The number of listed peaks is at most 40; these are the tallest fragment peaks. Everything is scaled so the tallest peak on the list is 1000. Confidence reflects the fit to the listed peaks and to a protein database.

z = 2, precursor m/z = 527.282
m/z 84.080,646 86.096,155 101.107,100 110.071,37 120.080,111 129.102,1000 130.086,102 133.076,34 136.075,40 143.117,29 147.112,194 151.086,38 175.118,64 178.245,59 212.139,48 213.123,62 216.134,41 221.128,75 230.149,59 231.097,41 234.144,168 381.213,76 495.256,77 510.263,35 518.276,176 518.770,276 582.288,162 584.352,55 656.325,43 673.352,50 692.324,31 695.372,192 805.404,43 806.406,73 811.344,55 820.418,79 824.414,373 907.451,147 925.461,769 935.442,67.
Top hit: KTELSNFSK - 0.99
PTMs: none
Chemical formula: C46H76N12O16
Calculated monoisotopic mass: 1052.5502 Da
Matched intensity: 89%
Bonds covered: 8 of 8
Neutral mass: 1052.549 Da
Peaks accounted for: 147.112 y1 | 234.144 y2 | 381.213 y3 | 495.256 y4 | 582.288 y5 | 695.372 y6 | 824.414 y7 | 925.461 y8 | 230.149 b2 | 673.352 b6 | 820.418 b7 | 907.451 b8 | 129.102 y1-H2O | 130.086 y1-NH3 | 216.134 y2-H2O | 806.406 y7-H2O | 212.139 b2-H2O | 213.123 b2-NH3 | 656.325 b6-NH3 | 101.107 a1 | 518.276 precursor-H2O^2+ | 518.770 precursor-NH3^2+ | 231.097 TE internal | 84.080 immonium K-NH3 | 86.096 immonium L/I | 120.080 immonium F

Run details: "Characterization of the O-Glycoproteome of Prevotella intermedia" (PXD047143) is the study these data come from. The sample under study is from Prevotella intermedia ATCC 25611 = DSM 20706. The sample: strain: ATCC 25611. Proteolysis was carried out with trypsin. The peptides were measured on Orbitrap Fusion Lumos.